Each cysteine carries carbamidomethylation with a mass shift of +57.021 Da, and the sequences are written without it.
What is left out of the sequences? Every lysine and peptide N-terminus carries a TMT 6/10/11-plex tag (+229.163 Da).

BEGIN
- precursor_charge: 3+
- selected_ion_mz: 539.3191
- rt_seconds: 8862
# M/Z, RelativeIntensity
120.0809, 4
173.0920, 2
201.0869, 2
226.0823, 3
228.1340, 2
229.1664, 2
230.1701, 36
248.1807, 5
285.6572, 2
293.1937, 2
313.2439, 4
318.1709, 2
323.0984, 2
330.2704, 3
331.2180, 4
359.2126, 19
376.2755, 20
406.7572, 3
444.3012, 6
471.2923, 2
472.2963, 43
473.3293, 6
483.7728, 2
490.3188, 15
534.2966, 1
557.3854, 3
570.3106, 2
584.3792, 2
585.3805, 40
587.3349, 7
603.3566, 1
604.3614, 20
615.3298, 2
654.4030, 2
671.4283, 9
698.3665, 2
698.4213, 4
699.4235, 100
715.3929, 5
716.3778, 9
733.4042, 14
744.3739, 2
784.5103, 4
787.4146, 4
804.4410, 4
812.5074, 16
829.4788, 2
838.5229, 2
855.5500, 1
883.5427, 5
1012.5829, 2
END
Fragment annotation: int. AE-CO at 173.0920, int. AE at 201.0869, int. LN at 228.1340, cleaved tag at 230.1701, a1 at 331.2180, b1 at 359.2126, y1 at 376.2755, a2 at 444.3012, b2 at 472.2963, y2 at 490.3188, a3 at 557.3854, b3 at 585.3805, y3-NH3 at 587.3349, y3 at 604.3614, a4 at 671.4283, b4 at 699.4235, y4-H2O at 715.3929, y4-NH3 at 716.3778, y4 at 733.4042, a5 at 784.5103, y5-NH3 at 787.4146, y5 at 804.4410, b5 at 812.5074, a6 at 855.5500, b6 at 883.5427, b7 at 1012.5829
First choice: ELLNLAENNK
Match confidence: 99%
Elemental formula: C65[13C]8H124N16[15N]2O22; Theoretical neutral mass: 1614.9347 Da; Error: +0.5 ppm; Explained intensity: 86%; Bond coverage: 9 of 9; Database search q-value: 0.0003; Taxon: Homo sapiens; Order not fixed by the main ion series: none

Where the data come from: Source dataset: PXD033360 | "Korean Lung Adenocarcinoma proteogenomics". The origin of the sample is Homo sapiens. Conditions of this sample: material: lung tissue; clinical group: never-smoker lung adenocarcinoma without EGFR or ALK alteration; extract: tryptic peptides, high-pH reversed-phase fraction, global proteome; fraction: 23. Proteolysis was carried out with trypsin. The spectra come from Q Exactive, and fragmentation was by HCD.